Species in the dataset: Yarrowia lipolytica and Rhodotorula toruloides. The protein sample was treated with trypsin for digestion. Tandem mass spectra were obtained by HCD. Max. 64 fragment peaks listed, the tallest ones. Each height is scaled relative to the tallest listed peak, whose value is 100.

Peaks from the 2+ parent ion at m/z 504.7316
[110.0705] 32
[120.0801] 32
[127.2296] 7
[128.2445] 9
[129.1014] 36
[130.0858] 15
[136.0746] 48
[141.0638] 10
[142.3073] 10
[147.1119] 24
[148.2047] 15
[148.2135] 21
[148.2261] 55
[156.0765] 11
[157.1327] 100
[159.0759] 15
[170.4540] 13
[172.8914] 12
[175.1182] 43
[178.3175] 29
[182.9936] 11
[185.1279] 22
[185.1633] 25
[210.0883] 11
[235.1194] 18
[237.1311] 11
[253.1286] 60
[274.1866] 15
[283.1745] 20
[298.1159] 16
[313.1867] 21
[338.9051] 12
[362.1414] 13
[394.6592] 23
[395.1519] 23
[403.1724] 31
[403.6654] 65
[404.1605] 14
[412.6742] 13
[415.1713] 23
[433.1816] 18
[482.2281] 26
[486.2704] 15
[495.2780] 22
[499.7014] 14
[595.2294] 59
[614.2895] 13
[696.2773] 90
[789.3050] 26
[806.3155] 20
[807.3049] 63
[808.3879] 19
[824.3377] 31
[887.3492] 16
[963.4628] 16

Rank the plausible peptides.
{"AIQTGGC[Nethylmaleimide]PH": "high"}

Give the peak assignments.
immonium H 110.07
y1 156.08
a2 157.13
internal TG 159.08
b2 185.13
y2-H2O 235.12
y2 253.13
y5++ 298.12
b3 313.19
y7-H2O++ 403.67
y7-NH3++ 404.16
y7++ 412.67
y5 595.23
y6 696.28
y7-H2O 806.32
y7-NH3 807.30
y7 824.34

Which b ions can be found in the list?
b2 and b3.

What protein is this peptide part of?
P-loop containing nucleoside triphosphate hydrolase protein (AAT19DRAFT_10886, A0A2S9ZY75, Rhodotorula toruloides), residues 133 to 141; number of other genes with the same peptide: 2.

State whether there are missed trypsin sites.
No.

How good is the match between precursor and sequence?
Calculated m/z: 504.7320; error: -0.8 ppm.